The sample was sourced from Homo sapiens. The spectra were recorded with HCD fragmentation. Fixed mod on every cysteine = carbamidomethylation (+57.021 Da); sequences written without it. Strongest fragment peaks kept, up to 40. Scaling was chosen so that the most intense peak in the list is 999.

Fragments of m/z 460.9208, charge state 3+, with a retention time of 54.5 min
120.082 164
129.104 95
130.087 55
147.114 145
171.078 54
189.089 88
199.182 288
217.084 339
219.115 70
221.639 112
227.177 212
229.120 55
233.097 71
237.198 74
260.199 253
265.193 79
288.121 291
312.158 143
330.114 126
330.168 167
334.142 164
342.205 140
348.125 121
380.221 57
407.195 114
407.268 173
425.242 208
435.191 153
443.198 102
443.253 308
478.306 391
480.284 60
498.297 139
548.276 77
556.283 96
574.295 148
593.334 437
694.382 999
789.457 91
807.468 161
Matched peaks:
imm. F	120.082
y1-H2O	129.104
y1-NH3	130.087
y1	147.114
internal DT-CO	189.089
a2	199.182
internal DT	217.084
internal AF	219.115
b2	227.177
internal ID	229.120
internal TM	233.097
y2	260.199
internal TDA	288.121
internal IDT-H2O	312.158
internal DTM-H2O	330.114
internal IDT	330.168
internal DAF	334.142
b3	342.205
internal DTM	348.125
y3	407.268
b4-H2O	425.242
internal TDAF	435.191
b4	443.253
y4	478.306
b5-H2O	556.283
b5	574.295
y5	593.334
y6	694.382
y7-H2O	789.457
y7	807.468
Proposed sequence: IIDTMITDAFLK
Match confidence: 0.99
Alternatives: nothing close
Calculated monoisotopic mass: 1379.7370 Da
Precursor mass error: +2.6 ppm
Cleavages seen: 10 of 11
Protein: Deoxynucleoside triphosphate triphosphohydrolase SAMHD1 (SAMHD1, Q9Y3Z3)
Protein positions: 381-392
Species: Homo sapiens
Order taken from the database: none